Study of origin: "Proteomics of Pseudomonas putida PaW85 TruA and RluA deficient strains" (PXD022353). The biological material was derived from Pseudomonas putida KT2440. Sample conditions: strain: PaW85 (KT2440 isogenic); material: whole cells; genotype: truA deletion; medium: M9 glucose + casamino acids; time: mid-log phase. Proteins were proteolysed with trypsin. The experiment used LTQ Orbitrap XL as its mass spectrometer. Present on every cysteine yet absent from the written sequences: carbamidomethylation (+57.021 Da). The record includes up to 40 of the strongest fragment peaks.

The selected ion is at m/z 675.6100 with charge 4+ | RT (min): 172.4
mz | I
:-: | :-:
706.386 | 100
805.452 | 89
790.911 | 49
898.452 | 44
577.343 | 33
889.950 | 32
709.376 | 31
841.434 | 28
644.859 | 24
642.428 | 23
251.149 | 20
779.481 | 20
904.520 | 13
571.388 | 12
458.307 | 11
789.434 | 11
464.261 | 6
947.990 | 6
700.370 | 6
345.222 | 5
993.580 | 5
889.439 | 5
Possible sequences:
1) HLVNLEVVNTYEGTHDVHALILGR | 0.99
Calculated mass: 2698.4191 Da
Precursor mass error: -3.0 ppm
Bond coverage: 16 of 23
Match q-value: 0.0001
Precursor neutral mass: 2698.411 Da
Residues the ladder does not order: H1-L2, V3-N4, G13-H15, D16-V17, L22-R24
Peak identities: 345.222 is y3; 458.307 is y4; 571.388 is y5; 642.428 is y6; 779.481 is y7; 993.580 is y9; 644.859 is y12++; 709.376 is y13++; 790.911 is y14++; 841.434 is y15++; 898.452 is y16++; 947.990 is y17++; 251.149 is b2; 464.261 is b4; 577.343 is b5; 706.386 is b6; 805.452 is b7; 904.520 is b8; 700.370 is y13-H2O++; 889.439 is y16-H2O++; 889.950 is y16-NH3++